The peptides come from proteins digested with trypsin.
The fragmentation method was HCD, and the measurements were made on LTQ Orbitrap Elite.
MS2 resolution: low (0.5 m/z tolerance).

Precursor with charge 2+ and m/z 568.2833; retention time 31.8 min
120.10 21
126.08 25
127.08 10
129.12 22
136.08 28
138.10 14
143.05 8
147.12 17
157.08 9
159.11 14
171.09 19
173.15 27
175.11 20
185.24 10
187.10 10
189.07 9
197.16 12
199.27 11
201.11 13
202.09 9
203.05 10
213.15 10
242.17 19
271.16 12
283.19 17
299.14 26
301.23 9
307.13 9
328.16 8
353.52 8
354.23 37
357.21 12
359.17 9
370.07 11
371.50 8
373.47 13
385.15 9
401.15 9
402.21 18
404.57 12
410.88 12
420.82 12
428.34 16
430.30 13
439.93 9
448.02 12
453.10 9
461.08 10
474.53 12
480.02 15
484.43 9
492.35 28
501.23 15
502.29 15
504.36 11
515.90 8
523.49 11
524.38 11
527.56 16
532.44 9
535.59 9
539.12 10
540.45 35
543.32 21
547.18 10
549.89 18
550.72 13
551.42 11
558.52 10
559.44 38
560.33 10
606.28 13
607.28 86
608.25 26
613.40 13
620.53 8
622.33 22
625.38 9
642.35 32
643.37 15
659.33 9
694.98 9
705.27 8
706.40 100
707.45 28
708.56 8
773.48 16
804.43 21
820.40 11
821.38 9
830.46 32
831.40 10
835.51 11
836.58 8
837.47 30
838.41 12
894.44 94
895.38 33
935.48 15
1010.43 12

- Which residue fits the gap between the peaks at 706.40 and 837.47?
  The gap amounts to 131.07; the matching residue is methionine (M) at residue mass 131.04.

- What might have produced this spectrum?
  AGLGMVDGM[+15.9949]LR - 99%

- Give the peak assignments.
  175.11 y1+ +R, 492.35 y4+ +GM[+15.9949]L, 607.28 y5+ +D, 706.40 y6+ +V, 837.47 y7+ +M, 894.44 y8+ +G, 129.12 b2+ +AG, 242.17 b3+ +L, 299.14 b4+ +G, 430.30 b5+ +M, 157.08 y1-H2O+, 830.46 b9-H2O+, 271.16 a4+ or y2-NH3+, 820.40 y7-NH3+ or a9+, 559.44 parent-H2O++, 608.25 y5+ isotope, 707.45 y6+ isotope, 831.40 b9-H2O+ isotope, 838.41 y7+ isotope, 895.38 y8+ isotope